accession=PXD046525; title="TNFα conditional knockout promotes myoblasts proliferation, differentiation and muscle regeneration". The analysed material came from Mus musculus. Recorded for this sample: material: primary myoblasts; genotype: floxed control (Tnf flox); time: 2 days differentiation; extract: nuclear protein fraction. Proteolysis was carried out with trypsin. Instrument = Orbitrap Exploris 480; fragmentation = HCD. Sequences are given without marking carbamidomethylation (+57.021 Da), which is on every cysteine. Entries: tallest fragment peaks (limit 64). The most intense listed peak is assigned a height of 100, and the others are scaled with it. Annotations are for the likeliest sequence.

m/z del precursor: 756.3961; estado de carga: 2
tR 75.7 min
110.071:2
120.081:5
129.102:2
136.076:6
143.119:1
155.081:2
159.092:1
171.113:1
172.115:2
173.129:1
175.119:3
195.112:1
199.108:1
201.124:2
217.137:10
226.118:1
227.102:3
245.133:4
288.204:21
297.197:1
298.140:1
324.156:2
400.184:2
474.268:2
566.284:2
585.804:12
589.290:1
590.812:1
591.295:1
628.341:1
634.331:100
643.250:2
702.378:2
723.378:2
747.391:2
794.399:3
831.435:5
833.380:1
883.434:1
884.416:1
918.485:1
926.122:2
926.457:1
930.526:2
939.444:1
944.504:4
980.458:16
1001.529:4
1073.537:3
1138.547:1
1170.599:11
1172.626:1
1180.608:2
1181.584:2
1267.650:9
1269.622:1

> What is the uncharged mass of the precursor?
Using (m/z − 1.00728) × 2, the mass is 1510.778 Da.

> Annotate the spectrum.
175.119 y1, 288.204 y2, 474.268 y4, 589.290 y5, 702.378 y6, 944.504 y8, 1073.537 y9, 1170.599 y10, 585.804 y10²⁺, 1267.650 y11, 634.331 y11²⁺, 245.133 b2, 217.137 a2, 747.391 precursor-H2O²⁺, 195.112 int PP, 199.108 int PE-CO, 227.102 int PE, 324.156 int PPE, 566.284 int PPEIE

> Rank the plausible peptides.
MLPPEIELDADLR
Match confidence: 99%

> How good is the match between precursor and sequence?
The calculated m/z equals 756.3923; accordingly, the error equals +5.0 ppm.

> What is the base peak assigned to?
The ion at m/z 634.331 is y11²⁺, corresponding to the last 11 residues (PPEIELDADLR), charge 2+.